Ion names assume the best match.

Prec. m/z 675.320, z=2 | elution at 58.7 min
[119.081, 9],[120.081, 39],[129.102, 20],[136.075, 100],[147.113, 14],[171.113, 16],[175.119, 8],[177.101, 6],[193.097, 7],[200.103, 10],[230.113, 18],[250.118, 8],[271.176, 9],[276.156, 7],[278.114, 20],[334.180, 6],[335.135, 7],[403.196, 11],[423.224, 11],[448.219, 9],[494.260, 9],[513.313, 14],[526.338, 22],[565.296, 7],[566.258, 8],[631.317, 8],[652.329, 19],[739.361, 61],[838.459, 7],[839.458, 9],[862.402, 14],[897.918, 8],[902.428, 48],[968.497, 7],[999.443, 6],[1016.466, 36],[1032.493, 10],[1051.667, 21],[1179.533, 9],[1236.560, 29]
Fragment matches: imm F (120.081), y1-18 (129.102), imm Y (136.075), y1 (147.113), b2 (171.113), int SAA (230.113), int YN-28 (250.118), y2 (276.156), int YN (278.114), b3 (334.180), int GYN (335.135), y3 (423.224), b4 (448.219), y4 (494.260), y5 (565.296), y6 (652.329), y7 (739.361), y8 (902.428), y9-17 (999.443), y9 (1016.466), y10 (1179.533), y11 (1236.560)
Interpretation: LGYNYSSAAFEK
Certainty: confident, 99%
PTMs: none
Formula: C62H88N14O20
Monoisotopic mass: 1348.6299 Da
Share of listed intensity explained: 73%
Neutral mass: 1348.625 Da

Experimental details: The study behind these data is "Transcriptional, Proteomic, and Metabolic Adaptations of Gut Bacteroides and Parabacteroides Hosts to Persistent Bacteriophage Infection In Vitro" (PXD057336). Cleaved with trypsin. MS instrument: Orbitrap Exploris 480 | fragmentation: HCD.